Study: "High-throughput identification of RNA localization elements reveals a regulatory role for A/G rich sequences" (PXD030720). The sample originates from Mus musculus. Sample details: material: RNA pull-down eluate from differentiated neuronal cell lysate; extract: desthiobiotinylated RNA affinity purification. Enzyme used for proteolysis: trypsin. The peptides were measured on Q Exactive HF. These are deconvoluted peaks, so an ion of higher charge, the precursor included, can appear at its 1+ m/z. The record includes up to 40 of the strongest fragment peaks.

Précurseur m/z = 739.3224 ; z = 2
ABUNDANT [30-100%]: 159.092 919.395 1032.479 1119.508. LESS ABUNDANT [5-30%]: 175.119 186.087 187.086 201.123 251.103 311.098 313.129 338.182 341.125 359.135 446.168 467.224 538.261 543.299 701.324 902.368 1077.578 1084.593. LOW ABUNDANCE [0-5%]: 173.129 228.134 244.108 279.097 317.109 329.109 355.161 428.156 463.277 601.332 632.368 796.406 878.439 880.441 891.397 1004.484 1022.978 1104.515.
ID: DGWSLW[+31.9898]YAEYR, very likely
Mods: dioxidation on W6; Formula: C69H88N16O21; Monoisotopic mass: 1476.6310 Da; Mass error: -0.5 ppm; Protein: Elongation factor 1-gamma (Eef1g, Q9D8N0); Residues: 317-327; Observed mass: 1476.630 Da; Order not shown by the fragments: D1-W3
Peak labels: imm(W) at 159.09, SL-CO internal at 173.13, y1 at 175.12, SL internal at 201.12, GW internal at 244.11, y2 at 338.18, b3-H2O at 341.13, b3 at 359.14, b4-H2O at 428.16, b4 at 446.17, y3 at 467.22, y4 at 538.26, y5 at 701.32, y6-NH3 at 902.37, y6 at 919.40, y7 at 1032.48, y8 at 1119.51